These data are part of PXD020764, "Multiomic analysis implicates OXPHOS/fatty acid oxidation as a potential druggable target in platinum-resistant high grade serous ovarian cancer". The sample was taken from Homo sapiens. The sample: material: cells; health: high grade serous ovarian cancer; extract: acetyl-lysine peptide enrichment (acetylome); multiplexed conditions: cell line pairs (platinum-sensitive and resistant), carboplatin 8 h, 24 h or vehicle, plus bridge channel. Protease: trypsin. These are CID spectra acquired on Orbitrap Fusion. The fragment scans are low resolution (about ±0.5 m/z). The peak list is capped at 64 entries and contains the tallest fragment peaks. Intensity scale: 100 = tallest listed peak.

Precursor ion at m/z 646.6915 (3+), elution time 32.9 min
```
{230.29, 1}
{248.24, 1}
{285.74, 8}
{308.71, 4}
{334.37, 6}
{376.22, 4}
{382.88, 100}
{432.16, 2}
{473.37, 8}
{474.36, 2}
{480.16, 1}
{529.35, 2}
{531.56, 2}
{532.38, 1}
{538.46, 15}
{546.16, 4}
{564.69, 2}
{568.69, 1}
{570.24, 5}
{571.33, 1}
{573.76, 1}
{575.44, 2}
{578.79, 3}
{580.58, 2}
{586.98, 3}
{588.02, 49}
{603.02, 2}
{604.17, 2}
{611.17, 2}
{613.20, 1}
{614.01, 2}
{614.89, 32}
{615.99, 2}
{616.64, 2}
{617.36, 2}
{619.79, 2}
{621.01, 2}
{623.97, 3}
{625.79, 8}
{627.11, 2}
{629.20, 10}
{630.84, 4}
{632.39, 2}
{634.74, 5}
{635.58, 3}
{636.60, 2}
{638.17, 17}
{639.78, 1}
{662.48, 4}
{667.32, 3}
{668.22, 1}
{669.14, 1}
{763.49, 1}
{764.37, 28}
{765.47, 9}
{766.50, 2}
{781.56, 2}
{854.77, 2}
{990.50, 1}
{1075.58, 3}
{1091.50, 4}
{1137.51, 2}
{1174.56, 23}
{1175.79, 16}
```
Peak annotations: 376.22 is y1, 473.37 is y2, 570.24 is y3, 285.74 is y3^2+, 667.32 is y4, 334.37 is y4^2+, 764.37 is y5, 382.88 is y5^2+, 1075.58 is b8, 538.46 is b8^2+, 1174.56 is b9, 588.02 is b9^2+, 638.17 is y9-NH3^2+, 629.20 is b5-H2O, 529.35 is b8-H2O^2+, 578.79 is b9-H2O^2+, 474.36 is y2 isotope, 571.33 is y3 isotope, 668.22 is y4 isotope, 765.47 is y5 isotope
Top candidate: (+229.16)-ESSGGEK(+42.01)EVPPPPK(+229.16) - 0.90
Mods: a TMT 6/10/11-plex tag on the N-terminus, acetylation on K7 and a TMT 6/10/11-plex tag on K14
Error: +0.8 ppm
Share of listed intensity explained: 68%
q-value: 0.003
From protein: Protein SON (SON, P18583)
Species: Homo sapiens
Residues whose order the peaks leave open: E1-E8